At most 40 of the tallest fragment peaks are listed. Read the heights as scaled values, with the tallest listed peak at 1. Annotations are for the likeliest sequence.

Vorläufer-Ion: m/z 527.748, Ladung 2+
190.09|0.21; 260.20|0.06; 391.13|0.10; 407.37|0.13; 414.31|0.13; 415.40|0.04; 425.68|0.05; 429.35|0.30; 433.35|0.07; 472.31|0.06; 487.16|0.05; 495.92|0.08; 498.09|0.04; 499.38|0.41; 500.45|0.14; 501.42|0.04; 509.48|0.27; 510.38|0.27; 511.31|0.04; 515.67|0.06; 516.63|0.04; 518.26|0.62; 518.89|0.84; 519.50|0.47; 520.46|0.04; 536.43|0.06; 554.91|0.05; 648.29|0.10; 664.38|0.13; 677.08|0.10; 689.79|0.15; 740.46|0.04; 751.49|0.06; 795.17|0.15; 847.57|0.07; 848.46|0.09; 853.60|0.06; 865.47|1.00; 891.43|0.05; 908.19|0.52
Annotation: 260.20 y2 | 407.37 y3 | 536.43 y4 | 664.38 y5 | 751.49 y6 | 865.47 y7 | 433.35 y7++ | 190.09 b1 | 391.13 b3 | 648.29 b5 | 795.17 b6 | 908.19 b7 | 847.57 y7-H2O | 848.46 y7-NH3 | 891.43 b7-NH3 | 518.89 p-H2O++
Candidates, best first:
1. (ac)-M(ox)NSQEFLK [0.99]
PTMs: acetylation on the N-terminus and oxidation on M1
Chemical formula: C45H71N11O16S
Share of listed intensity explained: 51%
Backbone bonds with an ion: 7 of 7
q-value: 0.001
Source protein: ACB domain-containing protein (A0A8W8MHL7)
Protein positions: 1-8
Precursor neutral mass: 1053.481 Da
Order not fixed by the main ion series: none

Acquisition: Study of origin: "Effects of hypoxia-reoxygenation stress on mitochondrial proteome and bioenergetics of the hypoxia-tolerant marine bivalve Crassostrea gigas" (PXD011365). The biological material was derived from Magallana gigas. Protein cleavage by trypsin. Ion dissociation was performed by CID. The fragment scans are low resolution (about ±0.5 m/z).